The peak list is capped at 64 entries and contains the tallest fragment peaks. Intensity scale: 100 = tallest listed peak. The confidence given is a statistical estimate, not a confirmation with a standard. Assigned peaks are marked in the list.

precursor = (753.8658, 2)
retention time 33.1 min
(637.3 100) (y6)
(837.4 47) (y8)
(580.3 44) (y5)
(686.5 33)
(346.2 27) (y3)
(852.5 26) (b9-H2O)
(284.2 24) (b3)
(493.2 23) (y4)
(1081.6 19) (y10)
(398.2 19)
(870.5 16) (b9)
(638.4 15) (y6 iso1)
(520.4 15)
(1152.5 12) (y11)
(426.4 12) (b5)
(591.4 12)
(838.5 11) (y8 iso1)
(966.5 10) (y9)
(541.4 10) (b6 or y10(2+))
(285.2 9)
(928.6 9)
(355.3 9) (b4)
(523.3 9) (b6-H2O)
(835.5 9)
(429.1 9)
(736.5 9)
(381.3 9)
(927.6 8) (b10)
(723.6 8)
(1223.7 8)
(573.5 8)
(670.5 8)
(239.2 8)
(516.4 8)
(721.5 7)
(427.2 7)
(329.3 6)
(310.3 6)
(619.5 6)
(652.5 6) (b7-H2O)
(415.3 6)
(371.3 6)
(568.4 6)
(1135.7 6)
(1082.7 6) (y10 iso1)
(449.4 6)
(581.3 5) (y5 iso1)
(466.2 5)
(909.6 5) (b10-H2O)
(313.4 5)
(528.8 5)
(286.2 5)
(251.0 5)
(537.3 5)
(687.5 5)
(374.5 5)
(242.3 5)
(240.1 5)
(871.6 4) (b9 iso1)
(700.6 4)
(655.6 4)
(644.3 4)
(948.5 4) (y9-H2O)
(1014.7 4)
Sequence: GILAADESIGSM[Oxidation]GNR [confident]
PTMs: oxidation on M12 | Elemental formula: C60H103N19O24S | Calculated monoisotopic mass: 1505.7144 Da | Precursor error: +1.8 ppm | Share of listed intensity explained: 60% | Cleavages seen: 9 of 14 | From protein: Fructose-bisphosphate aldolase (Aldoart1, A6ZI46) | Protein's organism: Mus musculus | Precursor neutral mass: 1505.717 Da

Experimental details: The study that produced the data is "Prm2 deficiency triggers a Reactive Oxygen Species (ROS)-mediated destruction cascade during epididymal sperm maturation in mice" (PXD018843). The sample originates from Mus musculus. The proteins had been digested by trypsin. MS2 spectra: CID, acquired on LTQ Orbitrap Elite. Fragment tolerance: 0.5 m/z.